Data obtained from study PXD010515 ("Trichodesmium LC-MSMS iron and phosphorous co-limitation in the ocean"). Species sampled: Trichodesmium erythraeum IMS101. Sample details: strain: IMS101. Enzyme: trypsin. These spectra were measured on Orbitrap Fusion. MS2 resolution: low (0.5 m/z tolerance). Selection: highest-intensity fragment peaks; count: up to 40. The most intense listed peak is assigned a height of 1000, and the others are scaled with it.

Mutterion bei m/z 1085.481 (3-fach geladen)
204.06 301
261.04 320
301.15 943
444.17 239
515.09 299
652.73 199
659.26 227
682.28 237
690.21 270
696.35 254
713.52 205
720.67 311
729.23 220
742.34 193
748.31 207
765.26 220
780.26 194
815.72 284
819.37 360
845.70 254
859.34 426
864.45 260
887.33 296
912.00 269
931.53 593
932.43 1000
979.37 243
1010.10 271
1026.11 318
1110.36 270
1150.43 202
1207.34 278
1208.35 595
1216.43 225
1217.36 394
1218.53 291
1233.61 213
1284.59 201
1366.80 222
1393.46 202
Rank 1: EMVEQM[+15.9949]KPGTVIVDM[+15.9949]AAGQGGNC[+57.0215]EC[+57.0215]TQPGK
Assignment confidence: more likely than not
Could also be: EM[+15.9949]VEQM[+15.9949]KPGTVIVDMAAGQGGNC[+57.0215]EC[+57.0215]TQPGK, less likely
The fragments leave the site open.
From protein: NAD(P) transhydrogenase subunit alpha part 1 (Tery_4705, Q10VQ6)
Residues: 272-301
Protein's organism: Trichodesmium erythraeum
Fragment matches (top candidate): 204.06: y2 | 261.04: b2 | 301.15: y3 | 690.21: y6 | 819.37: y7 | 864.45: a7 | 887.33: b16-H2O^2 | 932.43: b17^2 | 979.37: y8 | 1150.43: y10 | 1207.34: y11